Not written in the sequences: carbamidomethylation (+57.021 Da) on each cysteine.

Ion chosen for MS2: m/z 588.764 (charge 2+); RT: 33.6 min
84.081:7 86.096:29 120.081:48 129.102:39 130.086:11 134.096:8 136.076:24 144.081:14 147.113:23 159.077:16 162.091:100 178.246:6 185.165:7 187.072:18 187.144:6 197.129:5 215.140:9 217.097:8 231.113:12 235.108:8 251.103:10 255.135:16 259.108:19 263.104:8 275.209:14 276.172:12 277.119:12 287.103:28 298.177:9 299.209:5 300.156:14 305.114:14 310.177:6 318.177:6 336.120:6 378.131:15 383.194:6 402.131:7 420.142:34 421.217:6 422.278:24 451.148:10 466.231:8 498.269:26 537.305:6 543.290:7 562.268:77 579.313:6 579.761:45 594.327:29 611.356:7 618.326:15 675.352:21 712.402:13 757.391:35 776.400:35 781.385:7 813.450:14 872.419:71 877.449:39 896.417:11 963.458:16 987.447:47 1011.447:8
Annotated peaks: a1 at 162.091, y7 at 872.419, Imm-F at 120.081, y8 at 987.447, precursor-H2O^2 at 579.761, y1-H2O at 129.102, y6 at 757.391, b3 at 420.142, y5 at 594.327, b2-H2O at 287.103, Imm-Y at 136.076, y3 at 422.278, y1 at 147.113, b2 at 305.114, y2 at 275.209, a2 at 277.119, internal FK at 276.172, y1-NH3 at 130.086, internal DDYG at 451.148, internal DF-CO at 235.108, internal DF at 263.104, Imm-K-NH3 at 84.081, b3-H2O at 402.131, internal DYG at 336.120, y4 at 537.305
Assignment: [Acetyl]-FDDYGDFKK
Est. probability: 0.80
Next best: n/a
Measured neutral mass: 1175.513 Da

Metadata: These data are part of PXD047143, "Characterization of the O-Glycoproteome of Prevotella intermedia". Sample species: Prevotella intermedia ATCC 25611 = DSM 20706. The sample: strain: ATCC 25611. Digestion enzyme: trypsin. The spectra were recorded on Orbitrap Fusion Lumos.